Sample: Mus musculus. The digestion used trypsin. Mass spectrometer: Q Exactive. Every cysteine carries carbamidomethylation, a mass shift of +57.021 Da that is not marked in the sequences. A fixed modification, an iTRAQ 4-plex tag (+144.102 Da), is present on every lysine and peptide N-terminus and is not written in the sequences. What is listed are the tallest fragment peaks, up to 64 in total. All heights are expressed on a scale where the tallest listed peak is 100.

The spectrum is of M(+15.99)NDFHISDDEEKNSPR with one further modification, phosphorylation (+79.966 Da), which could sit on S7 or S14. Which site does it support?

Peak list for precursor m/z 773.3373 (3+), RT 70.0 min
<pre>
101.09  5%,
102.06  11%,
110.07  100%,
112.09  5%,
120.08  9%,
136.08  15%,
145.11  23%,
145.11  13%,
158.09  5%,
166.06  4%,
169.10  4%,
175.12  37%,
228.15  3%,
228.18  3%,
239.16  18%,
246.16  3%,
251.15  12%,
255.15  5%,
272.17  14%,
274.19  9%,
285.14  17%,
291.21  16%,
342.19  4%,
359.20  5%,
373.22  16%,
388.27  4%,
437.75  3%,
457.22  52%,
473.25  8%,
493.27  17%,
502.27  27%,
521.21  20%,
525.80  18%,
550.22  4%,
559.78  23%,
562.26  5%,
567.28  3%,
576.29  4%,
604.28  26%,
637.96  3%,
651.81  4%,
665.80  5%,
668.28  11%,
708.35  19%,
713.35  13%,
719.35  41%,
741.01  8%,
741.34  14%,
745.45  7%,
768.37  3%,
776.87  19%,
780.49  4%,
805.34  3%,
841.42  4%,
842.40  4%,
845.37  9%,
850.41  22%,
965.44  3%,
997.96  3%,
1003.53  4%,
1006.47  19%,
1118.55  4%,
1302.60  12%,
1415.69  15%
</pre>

S7 fits y5++ at 373.22, y7++ at 502.27 and y8++ at 559.78; the alternative, S14, fails to. With the modification at S7, the peptide reads M(+15.99)NDFHIS(+79.97)DDEEKNSPR.

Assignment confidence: very strong
Ions assigned: {"y1": 175.12, "y2": 272.17, "y3": 359.20, "y4": 473.25, "y5": 745.45, "y5++": 373.22, "y6++": 437.75, "y7": 1003.53, "y7++": 502.27, "y8": 1118.55, "y8++": 559.78, "b3": 521.21, "b4": 668.28, "b5": 805.34, "y1-NH3": 158.09, "y2-NH3": 255.15, "y7-H2O++": 493.27, "y10-H3PO4": 1302.60, "y10-H3PO4++": 651.81, "y11-H3PO4": 1415.69, "y11-H3PO4++": 708.35, "y12-H3PO4++": 776.87, "y13-H3PO4++": 850.41, "b2-CH4SO": 342.19, "b3-CH4SO": 457.22, "b4-CH4SO": 604.28, "b5-CH4SO": 741.34, "int HI": 251.15, "int FH": 285.14, "imm. E": 102.06, "imm. H": 110.07, "imm. R-NH3": 112.09, "imm. F": 120.08, "whole tag": 145.11}